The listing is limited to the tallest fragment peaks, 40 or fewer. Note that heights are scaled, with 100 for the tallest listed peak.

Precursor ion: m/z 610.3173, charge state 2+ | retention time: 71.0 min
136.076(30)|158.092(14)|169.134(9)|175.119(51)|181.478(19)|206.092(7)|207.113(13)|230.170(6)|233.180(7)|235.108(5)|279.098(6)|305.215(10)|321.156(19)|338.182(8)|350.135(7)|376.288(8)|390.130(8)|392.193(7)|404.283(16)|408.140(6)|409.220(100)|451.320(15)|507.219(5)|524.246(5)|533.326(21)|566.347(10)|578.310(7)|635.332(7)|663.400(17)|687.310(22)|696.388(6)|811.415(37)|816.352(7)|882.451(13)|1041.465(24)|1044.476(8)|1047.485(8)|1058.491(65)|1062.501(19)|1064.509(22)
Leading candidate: [+304.2071]-VEYDAYR
Match probability: 0.99
PTMs: a TMTpro tag on the N-terminus
Error: -0.4 ppm
Matched intensity: 63%
Backbone bonds with an ion: 6 of 6
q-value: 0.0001
Measured neutral mass: 1218.620 Da
Residues the ladder does not order: none
Fragment ions: y1 175.119; y2 338.182; y3 409.220; y4 524.246; y5 687.310; y6 816.352; b1 404.283; b2 533.326; b3 696.388; b4 811.415; b5 882.451; y1-NH3 158.092; y2-NH3 321.156; y3-NH3 392.193; y4-NH3 507.219; a1 376.288; internal-AY-CO 207.113; internal-AY 235.108; internal-YD 279.098; internal-YDA 350.135; internal-EYD-H2O 390.130; internal-EYD 408.140; Imm-Y 136.076; whole tag 305.215

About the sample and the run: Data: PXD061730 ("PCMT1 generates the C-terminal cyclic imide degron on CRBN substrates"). The study covers Homo sapiens and Mus musculus. Sample conditions: run type: fraction series; material: hippocampus; tmt channels: wild type and Crbn knockout mice (4 each); fraction: 14. Proteins were subjected to digestion with trypsin. MS instrument: Orbitrap Eclipse | fragmentation: HCD.